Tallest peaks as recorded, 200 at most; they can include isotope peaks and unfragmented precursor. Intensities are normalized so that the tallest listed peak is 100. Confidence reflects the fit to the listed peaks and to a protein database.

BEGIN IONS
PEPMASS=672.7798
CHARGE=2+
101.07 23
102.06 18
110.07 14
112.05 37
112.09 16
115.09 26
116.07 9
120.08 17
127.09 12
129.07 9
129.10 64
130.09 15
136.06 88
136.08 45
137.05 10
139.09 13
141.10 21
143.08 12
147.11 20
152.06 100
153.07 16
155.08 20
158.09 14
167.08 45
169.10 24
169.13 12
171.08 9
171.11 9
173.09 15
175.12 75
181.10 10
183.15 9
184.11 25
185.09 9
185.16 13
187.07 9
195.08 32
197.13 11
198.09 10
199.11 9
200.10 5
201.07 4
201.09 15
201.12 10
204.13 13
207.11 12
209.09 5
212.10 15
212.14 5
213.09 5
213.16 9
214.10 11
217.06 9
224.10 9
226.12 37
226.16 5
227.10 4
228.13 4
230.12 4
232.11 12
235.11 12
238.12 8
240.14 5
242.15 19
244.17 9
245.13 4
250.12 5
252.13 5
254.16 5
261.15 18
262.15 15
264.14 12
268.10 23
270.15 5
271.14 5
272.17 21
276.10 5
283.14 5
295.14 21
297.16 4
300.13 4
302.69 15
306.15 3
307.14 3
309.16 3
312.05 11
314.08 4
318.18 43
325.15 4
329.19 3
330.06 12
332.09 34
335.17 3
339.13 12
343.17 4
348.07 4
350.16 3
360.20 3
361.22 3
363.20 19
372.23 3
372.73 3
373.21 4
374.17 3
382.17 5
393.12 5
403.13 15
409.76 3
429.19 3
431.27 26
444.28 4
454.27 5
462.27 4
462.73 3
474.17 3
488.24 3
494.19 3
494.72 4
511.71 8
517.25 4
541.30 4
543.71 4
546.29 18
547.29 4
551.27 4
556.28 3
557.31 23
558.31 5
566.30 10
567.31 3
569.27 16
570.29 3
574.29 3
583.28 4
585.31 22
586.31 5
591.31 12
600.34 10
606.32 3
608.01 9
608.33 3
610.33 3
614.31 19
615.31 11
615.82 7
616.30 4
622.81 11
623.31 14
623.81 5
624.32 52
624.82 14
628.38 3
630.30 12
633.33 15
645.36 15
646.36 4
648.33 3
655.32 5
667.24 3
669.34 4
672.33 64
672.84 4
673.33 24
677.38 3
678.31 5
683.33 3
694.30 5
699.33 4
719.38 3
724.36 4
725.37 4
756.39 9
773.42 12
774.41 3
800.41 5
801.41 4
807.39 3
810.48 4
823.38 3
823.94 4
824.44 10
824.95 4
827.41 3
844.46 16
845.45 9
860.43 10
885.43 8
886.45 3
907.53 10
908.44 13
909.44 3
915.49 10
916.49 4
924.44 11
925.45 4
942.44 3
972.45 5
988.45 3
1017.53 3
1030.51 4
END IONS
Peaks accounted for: 147.11 [y1]; 204.13 [y2]; 261.15 [y3]; 318.18 [y4]; 431.27 [y5]; 546.29 [y6]; 645.36 [y7]; 773.42 [y8]; 844.46 [y9]; 915.49 [y10]; 1030.51 [y11]; 129.10 [y1-H2O]; 130.09 [y1-NH3]; 756.39 [y8-NH3]; 217.06 [b2-H3PO4]; 332.09 [b3-H3PO4]; 403.13 [b4-H3PO4]; 474.17 [b5-H3PO4]; 101.07 [imm. Q]; 547.29 [y6 iso1]; 646.36 [y7 iso1]; 845.45 [y9 iso1]; 916.49 [y10 iso1]
Candidates:
* S(ph)M(ox)DAAQVDIGGGK [0.90]
PTMs: phosphorylation on S1 and oxidation on M2 | Elemental formula: C50H86N15O24PS | Calculated monoisotopic mass: 1343.5428 Da | Explained intensity: 17% | Cleavages seen: 11 of 12 | From protein: Eisosome protein 1 (NCU03647, Q7RVV5) | Location: 504-516 | Protein's organism: Neurospora crassa | Order not shown by the fragments: S1-M2

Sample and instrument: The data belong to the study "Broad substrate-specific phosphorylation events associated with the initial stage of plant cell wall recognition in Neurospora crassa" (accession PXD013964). The sample material stems from Neurospora crassa. Sample conditions: strain: FGSC 2489; genotype: wild type; medium: Vogel's salts, pre-grown on 2% sucrose; treatment: D-glucose; dose: 2 mM; time: 2 minute; extract: IMAC phosphopeptide enrichment. Enzymatic digestion was performed using trypsin. Instrument | Q Exactive.